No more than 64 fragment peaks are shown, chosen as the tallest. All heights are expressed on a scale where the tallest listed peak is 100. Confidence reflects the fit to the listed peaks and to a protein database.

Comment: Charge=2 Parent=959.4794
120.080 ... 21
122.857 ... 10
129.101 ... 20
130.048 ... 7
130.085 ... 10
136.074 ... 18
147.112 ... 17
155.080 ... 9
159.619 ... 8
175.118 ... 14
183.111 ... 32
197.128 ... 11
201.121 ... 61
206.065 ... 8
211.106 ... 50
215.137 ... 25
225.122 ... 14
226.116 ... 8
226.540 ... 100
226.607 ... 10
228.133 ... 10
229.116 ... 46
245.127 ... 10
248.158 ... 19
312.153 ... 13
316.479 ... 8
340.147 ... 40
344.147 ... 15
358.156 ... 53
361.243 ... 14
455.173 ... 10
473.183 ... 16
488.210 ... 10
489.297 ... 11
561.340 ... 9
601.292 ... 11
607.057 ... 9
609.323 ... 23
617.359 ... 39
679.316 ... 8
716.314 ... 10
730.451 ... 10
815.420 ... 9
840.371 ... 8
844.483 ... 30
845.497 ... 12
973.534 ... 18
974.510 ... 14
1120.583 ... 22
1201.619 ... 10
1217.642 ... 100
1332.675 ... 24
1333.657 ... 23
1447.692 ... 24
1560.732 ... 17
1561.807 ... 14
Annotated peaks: y1 +K (147.112), y2 +T (248.158), y3 +L (361.243), y4 +Q (489.297), y6 +GA (617.359), y7 +L (730.451), y8 +N (844.483), y9 +E (973.534), y10 +F (1120.583), y11 +P (1217.642), y11(2+) (609.323), y12 +D (1332.675), y13 +D (1447.692), b2 +EV (229.116), b3 +E (358.156), y1-18 (129.101), y1-17 (130.085), b2-18 (211.106), b3-18 (340.147), a2 (201.121), internal LT-18 (197.128), internal LT (215.137), internal NL (228.133), internal PF (245.127), internal ELDD (473.183), internal PFEN (488.210), internal PFENL (601.292), imm(F) (120.080)
Putative IDs:
#1 EVELDDPFENLGAQLTK (confidence 99%)
Elemental formula: C84H132N20O31
Precursor mass error: +3.9 ppm
Share of listed intensity explained: 63%
Bond coverage: 14 of 16
Neutral mass: 1916.944 Da

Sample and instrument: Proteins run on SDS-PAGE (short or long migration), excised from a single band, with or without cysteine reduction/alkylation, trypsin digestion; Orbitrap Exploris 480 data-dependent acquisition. Experimental condition: material: tomb wall material. The protease used was trypsin. Acquired on Orbitrap Exploris 480.